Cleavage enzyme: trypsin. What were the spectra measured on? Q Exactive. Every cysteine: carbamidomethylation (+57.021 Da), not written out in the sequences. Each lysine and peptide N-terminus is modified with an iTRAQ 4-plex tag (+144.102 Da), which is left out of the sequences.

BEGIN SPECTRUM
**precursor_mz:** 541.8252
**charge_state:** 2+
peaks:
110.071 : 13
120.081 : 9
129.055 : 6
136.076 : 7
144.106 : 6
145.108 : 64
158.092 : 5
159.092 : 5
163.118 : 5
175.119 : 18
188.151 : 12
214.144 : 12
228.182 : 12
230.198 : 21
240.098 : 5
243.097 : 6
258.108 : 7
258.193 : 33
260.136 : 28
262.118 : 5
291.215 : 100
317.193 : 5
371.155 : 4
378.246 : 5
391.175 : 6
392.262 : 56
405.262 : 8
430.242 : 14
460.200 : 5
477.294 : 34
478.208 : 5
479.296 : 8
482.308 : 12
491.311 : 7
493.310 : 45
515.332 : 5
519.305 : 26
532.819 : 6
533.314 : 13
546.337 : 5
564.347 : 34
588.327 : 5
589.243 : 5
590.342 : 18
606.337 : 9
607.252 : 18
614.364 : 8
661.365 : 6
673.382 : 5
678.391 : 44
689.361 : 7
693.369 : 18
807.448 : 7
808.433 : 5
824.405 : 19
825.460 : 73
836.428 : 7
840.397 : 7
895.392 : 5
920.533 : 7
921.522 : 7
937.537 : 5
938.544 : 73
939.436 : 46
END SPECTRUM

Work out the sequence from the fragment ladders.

Precursor at m/z 541.8252 and 2+, hence neutral mass 1081.636 Da.

y ions: C-terminus first, starting mass water plus a proton (19.018):
y1 291.215: +272.197 = K(+144.10)
y2 392.262: +101.047 = T
y3 493.310: +101.048 = T
y4 564.347: +71.037 = A
y5 678.391: +114.044 = N
y6 825.460: +147.069 = F
Beyond the last y ion, up to the whole peptide (MH+): 257.18 = L/I with the terminal +144.10

From a start of one proton (1.007), the b ions read from the N-terminal end:
b1 258.193: +257.186 = L/I with the terminal +144.10
b2 405.262: +147.069 = F
b3 519.305: +114.043 = N
b4 590.342: +71.037 = A
Interval from the last b ion to the full peptide (MH+ less H2O): 474.29 = an unassigned stretch

Assigned peptide LFNATTK, theoretical mass 1081.638 Da. Note that the steps do not separate L from I.

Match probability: 0.99
Fragment matches: {"291.215": "y1", "825.460": "y6", "145.108": "intact tag", "392.262": "y2", "493.310": "y3", "678.391": "y5", "564.347": "y4", "258.193": "b1", "519.305": "b3", "230.198": "a1", "590.342": "b4", "533.314": "precursor-NH3²⁺", "120.081": "Imm-F", "405.262": "b2", "807.448": "y6-H2O", "491.311": "a3", "532.819": "precursor-H2O²⁺", "661.365": "y5-NH3", "546.337": "y4-H2O", "808.433": "y6-NH3", "673.382": "b5-H2O", "262.118": "FN internal"}